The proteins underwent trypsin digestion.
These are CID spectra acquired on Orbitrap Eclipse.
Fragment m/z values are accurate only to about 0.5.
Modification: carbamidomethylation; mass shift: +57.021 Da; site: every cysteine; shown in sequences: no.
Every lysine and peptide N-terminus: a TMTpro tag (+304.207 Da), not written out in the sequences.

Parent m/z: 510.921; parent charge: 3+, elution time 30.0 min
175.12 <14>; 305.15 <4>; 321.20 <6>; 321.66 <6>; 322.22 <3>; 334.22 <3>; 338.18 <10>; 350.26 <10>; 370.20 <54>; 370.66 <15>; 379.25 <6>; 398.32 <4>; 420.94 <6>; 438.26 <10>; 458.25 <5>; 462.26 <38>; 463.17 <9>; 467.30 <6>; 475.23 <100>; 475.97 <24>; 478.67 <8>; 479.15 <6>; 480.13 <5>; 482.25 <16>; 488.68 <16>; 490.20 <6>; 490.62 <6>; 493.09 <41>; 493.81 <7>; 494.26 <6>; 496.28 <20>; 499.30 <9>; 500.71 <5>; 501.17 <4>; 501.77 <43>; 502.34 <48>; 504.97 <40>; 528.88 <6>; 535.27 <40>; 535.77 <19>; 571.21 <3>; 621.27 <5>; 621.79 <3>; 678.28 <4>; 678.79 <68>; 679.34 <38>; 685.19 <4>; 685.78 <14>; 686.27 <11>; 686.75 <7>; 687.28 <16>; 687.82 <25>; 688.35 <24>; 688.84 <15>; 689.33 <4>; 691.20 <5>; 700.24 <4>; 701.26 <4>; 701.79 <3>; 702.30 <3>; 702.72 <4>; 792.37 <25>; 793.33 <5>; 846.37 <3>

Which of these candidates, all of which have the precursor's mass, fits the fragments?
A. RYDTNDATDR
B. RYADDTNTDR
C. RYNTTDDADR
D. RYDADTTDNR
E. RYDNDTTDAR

The peptide is RYDTNDATDR (A).

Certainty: 99%
Ion assignments:
y1	175.12
b3^2+	370.20
y4	462.26
y4 isotope	463.17
precursor-H2O^3+	504.97
b6^2+	535.27
b9^2+	678.79
y6	691.20
y7	792.37
y7 isotope	793.33